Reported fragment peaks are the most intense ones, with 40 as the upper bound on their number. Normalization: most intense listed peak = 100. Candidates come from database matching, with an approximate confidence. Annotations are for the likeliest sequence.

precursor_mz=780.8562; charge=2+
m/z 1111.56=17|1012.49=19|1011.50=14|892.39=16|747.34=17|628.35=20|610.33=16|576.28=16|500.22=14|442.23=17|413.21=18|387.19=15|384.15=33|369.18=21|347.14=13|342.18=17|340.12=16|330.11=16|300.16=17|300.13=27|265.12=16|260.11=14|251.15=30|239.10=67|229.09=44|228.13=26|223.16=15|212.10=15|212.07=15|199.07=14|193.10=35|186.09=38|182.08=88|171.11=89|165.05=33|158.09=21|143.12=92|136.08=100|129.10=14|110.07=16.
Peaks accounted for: 182.08 is y1 +Y, 239.10 is y2 +G, 171.11 is b2 +AV, 300.16 is b3 +E, 387.19 is b4 +S, 747.34 is b7 +MQT, 369.18 is b4-H2O, 500.22 is b5-H2O, 892.39 is b8-H2O, 143.12 is a2, 158.09 is internal NA-CO, 186.09 is internal NA, 228.13 is internal LN, 229.09 is internal NN, 260.11 is internal MQ, 265.12 is internal TY, 342.18 is internal LNN, 347.14 is internal SMQ, 413.21 is internal LNNA, 136.08 is imm Y
Sequence: AVESMQTYLNNAGY
Probability correct: 90%
Alternatives: none found
Mods: none | Elemental formula: C67H101N17O24S | Calculated mass: 1559.6926 Da | Precursor mass error: +3.4 ppm | Matched intensity: 65% | Backbone bonds with an ion: 6 of 13 | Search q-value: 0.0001 | Observed mass: 1559.698 Da

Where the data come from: The proteins underwent trypsin digestion. Ion dissociation was performed by HCD.